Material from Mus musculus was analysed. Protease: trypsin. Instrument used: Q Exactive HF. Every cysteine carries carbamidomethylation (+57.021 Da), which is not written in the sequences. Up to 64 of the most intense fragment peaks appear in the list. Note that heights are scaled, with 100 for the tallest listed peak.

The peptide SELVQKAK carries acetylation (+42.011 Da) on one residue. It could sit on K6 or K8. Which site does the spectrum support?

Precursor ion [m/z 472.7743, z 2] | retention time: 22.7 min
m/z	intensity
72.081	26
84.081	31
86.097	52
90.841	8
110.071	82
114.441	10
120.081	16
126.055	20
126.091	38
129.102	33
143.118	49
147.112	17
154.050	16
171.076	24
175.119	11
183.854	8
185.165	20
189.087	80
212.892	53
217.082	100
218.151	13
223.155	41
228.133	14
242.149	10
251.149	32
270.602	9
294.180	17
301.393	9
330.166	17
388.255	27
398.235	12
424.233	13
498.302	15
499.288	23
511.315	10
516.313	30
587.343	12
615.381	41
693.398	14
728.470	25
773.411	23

A fit to y1 at 147.112 and y2 at 218.151 is obtained with K6 and not with K8. Assigned site K6: SELVQK[Acetyl]AK.

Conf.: firm, 99%
Marked peaks:
* 72.08 = immonium V
* 84.08 = immonium K-NH3
* 86.10 = immonium L/I
* 126.09 = immonium K(ac)-NH3
* 129.10 = y1-H2O
* 143.12 = immonium K(ac)
* 147.11 = y1
* 189.09 = a2
* 217.08 = b2
* 218.15 = y2
* 228.13 = int. VQ
* 242.15 = int. K[Acetyl]A
* 330.17 = b3
* 388.26 = y3
* 498.30 = y4-H2O
* 499.29 = y4-NH3
* 516.31 = y4
* 615.38 = y5
* 728.47 = y6